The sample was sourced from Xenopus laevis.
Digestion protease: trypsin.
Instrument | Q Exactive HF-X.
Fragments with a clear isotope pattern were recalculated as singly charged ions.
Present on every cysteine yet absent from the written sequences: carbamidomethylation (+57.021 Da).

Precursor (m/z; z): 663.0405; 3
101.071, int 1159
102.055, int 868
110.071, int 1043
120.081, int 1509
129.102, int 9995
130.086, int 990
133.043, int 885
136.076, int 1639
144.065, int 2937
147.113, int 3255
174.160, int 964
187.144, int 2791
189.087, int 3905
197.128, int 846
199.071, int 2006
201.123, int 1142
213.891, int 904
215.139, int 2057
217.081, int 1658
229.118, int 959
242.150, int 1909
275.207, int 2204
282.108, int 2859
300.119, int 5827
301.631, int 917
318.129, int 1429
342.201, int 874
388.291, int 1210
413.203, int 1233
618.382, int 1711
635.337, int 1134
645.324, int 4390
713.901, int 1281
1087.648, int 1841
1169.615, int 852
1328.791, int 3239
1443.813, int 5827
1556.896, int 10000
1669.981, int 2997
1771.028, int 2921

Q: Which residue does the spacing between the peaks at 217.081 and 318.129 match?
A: Gap: 101.048 | Match: threonine (T) | Residue mass: 101.048

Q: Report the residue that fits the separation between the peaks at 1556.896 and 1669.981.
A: With a residue mass of 113.084, leucine or isoleucine (L/I) matches the gap of 113.085.

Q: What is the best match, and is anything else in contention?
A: DTTLLDLQNNKITEIKK, very high

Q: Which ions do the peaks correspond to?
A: 147.113 -> y1; 275.207 -> y2; 388.291 -> y3; 618.382 -> y5; 1087.648 -> y9; 1328.791 -> y11; 1443.813 -> y12; 1556.896 -> y13; 1669.981 -> y14; 1771.028 -> y15; 217.081 -> b2; 318.129 -> b3; 129.102 -> y1-H2O; 130.086 -> y1-NH3; 713.901 -> y12-NH3^2+; 199.071 -> b2-H2O; 300.119 -> b3-H2O; 413.203 -> b4-H2O; 189.087 -> a2; 187.144 -> int TL-CO; 197.128 -> int TL-H2O; 201.123 -> int LD-CO; 215.139 -> int TL; 229.118 -> int LD; 242.150 -> int LQ; 342.201 -> int LLD; 101.071 -> immonium Q; 102.055 -> immonium E

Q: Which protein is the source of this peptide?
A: Biglycan (bgn, Q9IB75), residues 91 to 107; number of other genes with the same peptide: 1.